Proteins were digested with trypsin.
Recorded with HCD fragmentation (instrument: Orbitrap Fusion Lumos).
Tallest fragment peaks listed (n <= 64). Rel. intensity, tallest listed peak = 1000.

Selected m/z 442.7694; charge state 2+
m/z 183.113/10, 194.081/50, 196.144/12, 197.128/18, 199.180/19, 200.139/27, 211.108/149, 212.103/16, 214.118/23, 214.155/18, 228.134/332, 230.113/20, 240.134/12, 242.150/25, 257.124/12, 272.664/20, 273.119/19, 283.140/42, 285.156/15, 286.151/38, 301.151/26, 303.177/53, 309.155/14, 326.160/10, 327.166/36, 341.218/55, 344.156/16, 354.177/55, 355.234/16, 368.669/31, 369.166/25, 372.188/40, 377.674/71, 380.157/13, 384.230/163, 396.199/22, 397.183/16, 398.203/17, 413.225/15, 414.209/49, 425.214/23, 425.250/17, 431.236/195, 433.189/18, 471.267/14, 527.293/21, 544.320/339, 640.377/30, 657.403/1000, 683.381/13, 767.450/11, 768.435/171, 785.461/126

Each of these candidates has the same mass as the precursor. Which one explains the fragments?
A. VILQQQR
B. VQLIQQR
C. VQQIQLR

The answer is B.

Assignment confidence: confident, 98%
Explained peaks: 657.403 y5, 544.320 y4, 228.134 b2, 431.236 y3, 768.435 y6-NH3, 211.108 b2-NH3, 785.461 y6, 341.218 b3, 303.177 y2, 414.209 y3-NH3, 286.151 y2-NH3, 640.377 y5-NH3, 200.139 a2, 242.150 QL internal, 527.293 y4-NH3, 272.664 y4(2+), 214.155 QL-CO internal, 355.234 QLI internal, 413.225 y3-H2O, 257.124 QQ internal